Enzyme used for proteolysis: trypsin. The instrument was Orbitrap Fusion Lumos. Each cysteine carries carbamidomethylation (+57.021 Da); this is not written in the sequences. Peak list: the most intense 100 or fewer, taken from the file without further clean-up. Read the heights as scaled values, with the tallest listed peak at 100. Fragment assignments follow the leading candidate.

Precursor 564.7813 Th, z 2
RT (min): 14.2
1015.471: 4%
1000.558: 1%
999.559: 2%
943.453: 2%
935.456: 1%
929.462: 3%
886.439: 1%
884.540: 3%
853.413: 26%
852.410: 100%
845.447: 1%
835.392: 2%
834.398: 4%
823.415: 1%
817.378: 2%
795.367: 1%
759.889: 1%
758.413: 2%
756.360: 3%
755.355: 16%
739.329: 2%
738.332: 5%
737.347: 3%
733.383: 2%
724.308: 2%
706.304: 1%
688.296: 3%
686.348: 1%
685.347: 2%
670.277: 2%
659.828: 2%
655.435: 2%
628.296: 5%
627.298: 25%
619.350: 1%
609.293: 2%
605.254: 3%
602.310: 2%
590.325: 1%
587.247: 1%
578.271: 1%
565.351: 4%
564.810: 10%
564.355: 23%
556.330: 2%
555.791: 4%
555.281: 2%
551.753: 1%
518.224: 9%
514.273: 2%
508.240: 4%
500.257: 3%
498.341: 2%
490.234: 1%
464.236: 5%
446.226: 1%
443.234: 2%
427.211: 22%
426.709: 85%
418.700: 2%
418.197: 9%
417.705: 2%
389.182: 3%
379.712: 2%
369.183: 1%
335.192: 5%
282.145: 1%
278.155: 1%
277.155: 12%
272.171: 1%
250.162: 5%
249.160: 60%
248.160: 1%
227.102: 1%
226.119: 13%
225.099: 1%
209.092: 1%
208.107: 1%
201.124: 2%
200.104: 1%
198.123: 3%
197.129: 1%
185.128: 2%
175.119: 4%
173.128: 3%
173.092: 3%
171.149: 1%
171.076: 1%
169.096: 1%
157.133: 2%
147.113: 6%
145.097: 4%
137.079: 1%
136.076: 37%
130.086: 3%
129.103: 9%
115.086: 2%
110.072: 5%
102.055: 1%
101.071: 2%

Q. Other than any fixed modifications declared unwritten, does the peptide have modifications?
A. Nope.

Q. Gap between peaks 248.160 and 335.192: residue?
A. Between the peaks lies a gap of 87.032, matching serine (S), for which the residue mass is 87.032.

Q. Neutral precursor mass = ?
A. Subtract 1.00728 from the m/z and multiply the result by 2: 1127.548 Da.

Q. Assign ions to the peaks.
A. {"147.113": "y1 +K", "248.160": "y2 +T", "335.192": "y3 +S", "464.236": "y4 +E", "627.298": "y5 +Y", "755.355": "y6 +Q", "852.410": "y7 +P", "426.709": "y7^2", "1015.471": "y8 +Y", "508.240": "y8^2", "277.155": "b2 +IY", "129.103": "y1-H2O", "130.086": "y1-NH3", "446.226": "y4-H2O", "609.293": "y5-H2O", "737.347": "y6-H2O", "738.332": "y6-NH3", "834.398": "y7-H2O", "417.705": "y7-H2O^2", "418.197": "y7-NH3^2", "249.160": "a2", "198.123": "int PQ-CO", "226.119": "int PQ", "389.182": "int YPQ", "518.224": "int PQYE", "605.254": "int PQYES", "706.304": "int PQYEST", "101.071": "Q immonium", "102.055": "E immonium", "136.076": "Y immonium", "137.079": "Y immonium M+1", "250.162": "a2 M+1", "418.700": "y7-NH3^2 M+1", "427.211": "y7^2 M+1", "628.296": "y5 M+1", "739.329": "y6-NH3 M+1", "756.360": "y6 M+1", "853.413": "y7 M+1"}

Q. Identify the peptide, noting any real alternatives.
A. IYPQYESTK 99%

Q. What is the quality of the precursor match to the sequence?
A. The calculated m/z equals 564.7822; accordingly, the error equals -1.6 ppm.

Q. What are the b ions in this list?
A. b2.